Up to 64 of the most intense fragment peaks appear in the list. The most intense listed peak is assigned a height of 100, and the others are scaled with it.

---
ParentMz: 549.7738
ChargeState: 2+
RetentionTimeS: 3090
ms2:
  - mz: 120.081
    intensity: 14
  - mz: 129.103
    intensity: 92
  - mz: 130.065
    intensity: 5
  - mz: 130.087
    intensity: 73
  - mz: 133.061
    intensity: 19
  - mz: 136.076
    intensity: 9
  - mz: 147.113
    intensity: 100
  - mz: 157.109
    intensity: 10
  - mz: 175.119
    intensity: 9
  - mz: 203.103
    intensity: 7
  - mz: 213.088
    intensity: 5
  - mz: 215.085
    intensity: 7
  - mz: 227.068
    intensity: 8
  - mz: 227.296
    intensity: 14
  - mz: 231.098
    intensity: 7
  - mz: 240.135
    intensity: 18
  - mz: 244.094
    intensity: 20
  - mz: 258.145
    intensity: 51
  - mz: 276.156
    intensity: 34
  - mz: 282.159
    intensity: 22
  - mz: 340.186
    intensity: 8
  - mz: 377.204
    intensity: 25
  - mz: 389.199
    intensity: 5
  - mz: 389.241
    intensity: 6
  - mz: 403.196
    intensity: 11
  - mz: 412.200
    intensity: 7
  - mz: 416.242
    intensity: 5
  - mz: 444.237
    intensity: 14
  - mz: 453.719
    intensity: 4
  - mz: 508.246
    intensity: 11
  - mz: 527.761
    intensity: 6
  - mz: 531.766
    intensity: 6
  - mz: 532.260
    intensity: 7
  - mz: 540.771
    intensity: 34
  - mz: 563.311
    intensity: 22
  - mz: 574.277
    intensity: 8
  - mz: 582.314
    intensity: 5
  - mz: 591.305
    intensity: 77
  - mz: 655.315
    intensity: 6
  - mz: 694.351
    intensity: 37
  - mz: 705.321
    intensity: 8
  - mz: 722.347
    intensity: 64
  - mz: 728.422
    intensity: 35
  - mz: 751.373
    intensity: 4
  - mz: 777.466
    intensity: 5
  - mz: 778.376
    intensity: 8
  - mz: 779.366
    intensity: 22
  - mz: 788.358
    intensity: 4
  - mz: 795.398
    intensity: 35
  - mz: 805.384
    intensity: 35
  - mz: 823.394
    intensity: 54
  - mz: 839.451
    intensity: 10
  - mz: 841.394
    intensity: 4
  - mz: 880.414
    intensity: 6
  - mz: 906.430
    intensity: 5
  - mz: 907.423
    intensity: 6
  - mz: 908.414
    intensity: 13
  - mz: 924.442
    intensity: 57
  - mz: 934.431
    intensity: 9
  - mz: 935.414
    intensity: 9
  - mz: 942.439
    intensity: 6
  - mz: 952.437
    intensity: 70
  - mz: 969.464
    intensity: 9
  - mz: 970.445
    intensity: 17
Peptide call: RTWFMTEK
Certainty: very strong
Alternative assignments: none found
Modified residues: none
Molecular formula: C50H75N13O13S
Precursor mass error: +0.2 ppm
Backbone bonds with an ion: 7 of 7
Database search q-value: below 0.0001
Precursor neutral mass: 1097.533 Da
Stretches of unproven order: none
Ions assigned:
mz,ion
147.113,y(1)
129.103,y(1)-H2O
591.305,b(4)
130.087,y(1)-NH3
952.437,b(7)
722.347,b(5)
924.442,a(7)
823.394,b(6)
258.145,y(2)-H2O
694.351,a(5)
805.384,b(6)-H2O
795.398,a(6)
540.771,precursor-H2O++
276.156,y(2)
377.204,y(3)
563.311,a(4)
444.237,b(3)
120.081,Imm-F
508.246,y(4)
403.196,b(6)-H2O++
935.414,b(7)-NH3
934.431,b(7)-H2O
574.277,b(4)-NH3
705.321,b(5)-NH3
412.200,b(6)++
203.103,int TE-CO
231.098,int TE
655.315,y(5)
942.439,y(7)
213.088,int TE-H2O
416.242,a(3)
841.394,y(6)

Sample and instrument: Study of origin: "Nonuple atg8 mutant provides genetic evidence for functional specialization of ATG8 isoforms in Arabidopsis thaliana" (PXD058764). The sample originates from Arabidopsis thaliana. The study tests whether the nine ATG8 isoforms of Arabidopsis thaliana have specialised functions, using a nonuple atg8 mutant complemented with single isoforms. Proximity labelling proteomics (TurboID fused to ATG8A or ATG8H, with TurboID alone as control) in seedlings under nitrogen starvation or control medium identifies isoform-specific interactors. Conditions of this sample: strain: Col-0; material: seedlings, 7-day-old; extract: streptavidin pull-down of biotinylated proteins, on-bead trypsin digest. The peptides come from proteins digested with trypsin. The measurements used Orbitrap Exploris 480 as the mass spectrometer and HCD for fragmentation.